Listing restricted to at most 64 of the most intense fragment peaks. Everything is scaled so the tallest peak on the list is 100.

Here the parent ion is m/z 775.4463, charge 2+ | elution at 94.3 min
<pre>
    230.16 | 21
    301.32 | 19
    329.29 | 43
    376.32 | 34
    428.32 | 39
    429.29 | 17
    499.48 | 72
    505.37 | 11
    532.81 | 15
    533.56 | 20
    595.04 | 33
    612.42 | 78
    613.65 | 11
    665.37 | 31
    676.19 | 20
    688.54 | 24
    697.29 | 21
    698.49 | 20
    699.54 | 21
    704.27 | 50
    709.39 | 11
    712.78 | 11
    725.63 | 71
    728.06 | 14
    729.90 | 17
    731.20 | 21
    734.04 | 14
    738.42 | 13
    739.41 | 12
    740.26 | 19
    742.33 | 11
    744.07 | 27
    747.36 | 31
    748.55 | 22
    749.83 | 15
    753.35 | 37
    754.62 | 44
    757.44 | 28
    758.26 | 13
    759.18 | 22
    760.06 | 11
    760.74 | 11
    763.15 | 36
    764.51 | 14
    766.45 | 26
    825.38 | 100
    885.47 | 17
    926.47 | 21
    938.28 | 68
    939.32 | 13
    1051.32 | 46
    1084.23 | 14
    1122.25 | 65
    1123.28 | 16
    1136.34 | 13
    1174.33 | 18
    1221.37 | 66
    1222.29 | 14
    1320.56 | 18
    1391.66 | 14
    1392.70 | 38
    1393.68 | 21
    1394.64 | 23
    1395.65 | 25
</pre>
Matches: {"[TMT6plex]-VVALIC[Carbamidomethyl]C[Carbamidomethyl]EK[TMT6plex]": "near certain"}
Molecular formula: C62[13C]8H122N14[15N]2O18S2
Theoretical neutral mass: 1548.8774 Da
Precursor mass error: +0.4 ppm
Measured neutral mass: 1548.878 Da
Order taken from the database: none
Annotated peaks: 376.32 = y1, 505.37 = y2, 665.37 = y3, 825.38 = y4, 938.28 = y5, 1051.32 = y6, 1122.25 = y7, 1221.37 = y8, 329.29 = b1, 428.32 = b2, 499.48 = b3, 612.42 = b4, 725.63 = b5, 885.47 = b6, 301.32 = a1, 766.45 = precursor-H2O^2+, 939.32 = y5 13C, 1123.28 = y7 13C, 1222.29 = y8 13C

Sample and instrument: The sample comes from Homo sapiens. The peptides come from proteins digested with trypsin. Note that the data were acquired on Orbitrap Fusion with CID fragmentation. Fragments were measured at unit resolution, so match them within 0.5 m/z.